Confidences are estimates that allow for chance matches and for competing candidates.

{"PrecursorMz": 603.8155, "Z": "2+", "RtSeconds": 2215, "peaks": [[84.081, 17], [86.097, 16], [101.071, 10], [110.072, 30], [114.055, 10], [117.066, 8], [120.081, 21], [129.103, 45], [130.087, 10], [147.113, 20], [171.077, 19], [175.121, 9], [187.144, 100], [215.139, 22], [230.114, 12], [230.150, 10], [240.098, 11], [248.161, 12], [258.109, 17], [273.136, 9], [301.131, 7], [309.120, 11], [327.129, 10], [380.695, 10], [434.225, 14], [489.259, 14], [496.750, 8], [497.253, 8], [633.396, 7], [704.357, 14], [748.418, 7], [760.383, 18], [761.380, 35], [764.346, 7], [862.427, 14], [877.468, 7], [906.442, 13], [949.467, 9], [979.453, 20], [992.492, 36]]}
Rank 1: TLDEDSKLSAK (prob. 95%)
Chemical formula: C50H87N13O21
Explained intensity: 45%
Cleavages seen: 5 of 10
Stretches of unproven order: T1-L2, S6-A10
Annotated peaks: 147.113 y1; 633.396 y6; 748.418 y7; 877.468 y8; 992.492 y9; 496.750 y9(2+); 215.139 b2; 129.103 y1-18; 130.087 y1-17; 187.144 a2; 84.081 K-17 immonium; 86.097 L/I immonium; 497.253 y9(2+) iso1

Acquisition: Species listed for the study: Homo sapiens and Mus musculus. The protease here was trypsin. Instrument = Q Exactive.